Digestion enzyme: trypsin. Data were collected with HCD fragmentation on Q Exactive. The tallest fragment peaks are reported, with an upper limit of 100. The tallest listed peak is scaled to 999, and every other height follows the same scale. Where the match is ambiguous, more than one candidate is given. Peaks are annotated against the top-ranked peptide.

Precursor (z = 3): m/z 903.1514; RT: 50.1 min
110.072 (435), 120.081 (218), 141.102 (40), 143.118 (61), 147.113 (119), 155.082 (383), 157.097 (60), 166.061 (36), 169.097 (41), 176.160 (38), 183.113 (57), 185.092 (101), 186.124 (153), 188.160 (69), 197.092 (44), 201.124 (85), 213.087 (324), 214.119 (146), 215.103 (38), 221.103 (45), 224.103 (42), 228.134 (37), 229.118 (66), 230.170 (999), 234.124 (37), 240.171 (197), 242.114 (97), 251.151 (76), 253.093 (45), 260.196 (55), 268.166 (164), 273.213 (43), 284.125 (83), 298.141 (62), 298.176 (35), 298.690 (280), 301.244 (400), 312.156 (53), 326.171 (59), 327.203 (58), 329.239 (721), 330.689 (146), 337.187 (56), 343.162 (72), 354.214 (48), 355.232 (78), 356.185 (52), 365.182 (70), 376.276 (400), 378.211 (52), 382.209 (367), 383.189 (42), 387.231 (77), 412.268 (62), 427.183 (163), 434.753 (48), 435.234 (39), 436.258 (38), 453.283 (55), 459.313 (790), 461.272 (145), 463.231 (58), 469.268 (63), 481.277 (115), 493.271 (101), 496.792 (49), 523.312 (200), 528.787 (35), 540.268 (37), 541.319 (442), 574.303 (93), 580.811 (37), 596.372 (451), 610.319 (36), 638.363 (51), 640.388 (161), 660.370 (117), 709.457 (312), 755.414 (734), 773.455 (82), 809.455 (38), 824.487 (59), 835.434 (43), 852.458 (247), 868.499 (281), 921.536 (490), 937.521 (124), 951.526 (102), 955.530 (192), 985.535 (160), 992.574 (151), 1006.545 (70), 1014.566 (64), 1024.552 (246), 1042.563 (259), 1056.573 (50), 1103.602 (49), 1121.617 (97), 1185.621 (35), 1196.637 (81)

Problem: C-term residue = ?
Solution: Lysine, i.e. K.

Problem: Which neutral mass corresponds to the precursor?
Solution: 2706.432 Da, from (m/z − 1.00728) × 3.

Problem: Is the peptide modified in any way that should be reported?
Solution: Yes, modified as follows: a TMT 6/10/11-plex tag on the N-terminus, oxidation on M20 and a TMT 6/10/11-plex tag on K21.

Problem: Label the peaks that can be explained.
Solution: 376.28 = y1 +K(tmt), 523.31 = y2 +M(ox), 660.37 = y3 +H, 330.69 = y3^2, 773.46 = y4 +I, 387.23 = y4^2, 985.54 = y6 +PD, 493.27 = y6^2, 1056.57 = y7 +A, 528.79 = y7^2, 1185.62 = y8 +E, 329.24 = b1 +(tmt)-V, 541.32 = b3 +PD, 640.39 = b4 +V, 755.41 = b5 +D, 868.50 = b6 +I, 955.53 = b7 +S, 1042.56 = b8 +S, 1196.64 = b10 +PG, 459.31 = y2-CH4SO, 596.37 = y3-CH4SO, 298.69 = y3-CH4SO^2, 709.46 = y4-CH4SO, 355.23 = y4-CH4SO^2, 824.49 = y5-CH4SO, 921.54 = y6-CH4SO, 461.27 = y6-CH4SO^2, 992.57 = y7-CH4SO, 496.79 = y7-CH4SO^2, 1121.62 = y8-CH4SO, 937.52 = b7-H2O, 1024.55 = b8-H2O, 301.24 = a1, 1014.57 = a8, 224.10 = int(SPG-H2O), 242.11 = int(SPG), 268.17 = int(PGI), 284.13 = int(APD), 298.14 = int(EAP), 312.16 = int(PDV), 326.17 = int(PDI), 327.20 = int(INV), 343.16 = int(NVE), 382.21 = int(PGIN), 427.18 = int(PDVD), 463.23 = int(PDIH), 481.28 = int(PGINV), 540.27 = int(PDVDI), 610.32 = int(PGINVE), 110.07 = imm. H, 230.17 = cleaved tag

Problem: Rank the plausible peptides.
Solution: (tmt)-VPDVDISSPGINVEAPDIHM(ox)K(tmt)
Confidence: 0.99
Alternative assignments: none found

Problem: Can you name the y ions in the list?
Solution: y1, y2, y3, y4, y6, y7 and y8.

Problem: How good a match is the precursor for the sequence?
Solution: Computed m/z 903.1507, giving +0.7 ppm error.

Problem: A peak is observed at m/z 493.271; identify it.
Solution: m/z 493.271, ion y6^2, the last 6 residues (PDIHMK), charge 2+.